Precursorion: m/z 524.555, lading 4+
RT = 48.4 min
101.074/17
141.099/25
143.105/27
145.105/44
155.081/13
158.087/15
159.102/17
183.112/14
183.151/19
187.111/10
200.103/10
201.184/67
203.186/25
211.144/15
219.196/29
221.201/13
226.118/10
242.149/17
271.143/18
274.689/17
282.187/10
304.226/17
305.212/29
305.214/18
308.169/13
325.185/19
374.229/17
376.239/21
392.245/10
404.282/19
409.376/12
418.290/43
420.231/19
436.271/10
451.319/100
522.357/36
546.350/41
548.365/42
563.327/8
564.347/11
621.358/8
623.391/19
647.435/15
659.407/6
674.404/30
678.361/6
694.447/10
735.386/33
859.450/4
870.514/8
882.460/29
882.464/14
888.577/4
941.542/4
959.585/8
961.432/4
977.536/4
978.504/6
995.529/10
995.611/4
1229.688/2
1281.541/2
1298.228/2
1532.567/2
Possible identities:
1. [iTRAQ8plex]-STAGNFLVNPLEPK[iTRAQ8plex] | almost certain, 99%
PTMs: an iTRAQ 8-plex tag on the N-terminus and an iTRAQ 8-plex tag on K14
Explained intensity: 28%
Cleavages seen: 7 of 13
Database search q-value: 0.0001
From protein: SRSF protein kinase 1 (SRPK1, Q96SB4)
Location: 473-486
Taxon: Homo sapiens
Peak labels: y_2^2+ 274.689; tag ion 305.212; internal NPL 325.185; b_1 392.245; y_1 451.319; y_2 548.365; b_4 621.358; y_3-H2O 659.407; b_5 735.386; y_5-NH3 870.514; b_6 882.460; b_7-H2O 977.536; b_7-NH3 978.504; b_7 995.529

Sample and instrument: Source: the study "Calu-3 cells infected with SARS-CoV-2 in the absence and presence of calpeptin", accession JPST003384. Species of origin: Homo sapiens. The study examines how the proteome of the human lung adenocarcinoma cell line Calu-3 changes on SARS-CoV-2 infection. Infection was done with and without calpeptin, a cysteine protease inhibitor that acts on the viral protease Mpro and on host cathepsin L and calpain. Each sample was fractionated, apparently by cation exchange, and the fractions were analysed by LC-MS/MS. The sample: strain: Calu-3; material: cells. The proteins were cleaved with trypsin. These spectra were measured on TripleTOF 5600.